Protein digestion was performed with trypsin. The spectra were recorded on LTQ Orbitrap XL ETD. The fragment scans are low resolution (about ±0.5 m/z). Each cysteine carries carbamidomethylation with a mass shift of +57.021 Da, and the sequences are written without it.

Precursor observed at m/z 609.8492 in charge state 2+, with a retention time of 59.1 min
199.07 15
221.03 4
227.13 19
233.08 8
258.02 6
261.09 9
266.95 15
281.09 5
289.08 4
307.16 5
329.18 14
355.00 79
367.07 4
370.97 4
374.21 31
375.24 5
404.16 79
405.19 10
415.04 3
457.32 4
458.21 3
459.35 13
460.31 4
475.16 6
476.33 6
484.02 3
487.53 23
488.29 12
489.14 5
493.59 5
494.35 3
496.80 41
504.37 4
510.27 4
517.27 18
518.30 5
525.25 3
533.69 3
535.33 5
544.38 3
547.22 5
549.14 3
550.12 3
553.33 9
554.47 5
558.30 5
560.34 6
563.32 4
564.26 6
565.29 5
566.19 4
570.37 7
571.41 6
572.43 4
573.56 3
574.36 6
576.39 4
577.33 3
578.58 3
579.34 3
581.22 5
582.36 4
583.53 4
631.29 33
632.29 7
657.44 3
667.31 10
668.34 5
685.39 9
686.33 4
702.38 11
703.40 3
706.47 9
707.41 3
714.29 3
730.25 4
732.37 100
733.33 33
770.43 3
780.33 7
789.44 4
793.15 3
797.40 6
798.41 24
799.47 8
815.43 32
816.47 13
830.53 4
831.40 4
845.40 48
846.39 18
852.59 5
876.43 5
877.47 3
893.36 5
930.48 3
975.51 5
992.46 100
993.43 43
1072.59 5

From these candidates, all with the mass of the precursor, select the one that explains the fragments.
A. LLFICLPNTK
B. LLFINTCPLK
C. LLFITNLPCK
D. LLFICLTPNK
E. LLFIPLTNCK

LLFITNLPCK (C). A count of matched b and y ions gives 12 for A, 12 for B, 16 for C, 13 for D and 12 for E.

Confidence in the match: 99%
Matched peaks:
mz,ion
307.16,y2 +CK
404.16,y3 +P
517.27,y4 +L
631.29,y5 +N
732.37,y6 +T
845.40,y7 +I
992.46,y8 +F
496.80,y8(2+)
553.33,y9(2+) +L
227.13,b2 +LL
374.21,b3 +F
702.38,b6 +ITN
815.43,b7 +L
1072.59,b9 +PC
289.08,y2-18
714.29,y6-18
570.37,b5-18
685.39,b6-17
797.40,b7-18
798.41,b7-17
199.07,a2
459.35,a4
375.24,b3 13C
405.19,y3 13C
518.30,y4 13C
632.29,y5 13C
686.33,b6-17 13C
703.40,b6 13C
733.33,y6 13C
799.47,b7-17 13C
816.47,b7 13C
846.39,y7 13C
993.43,y8 13C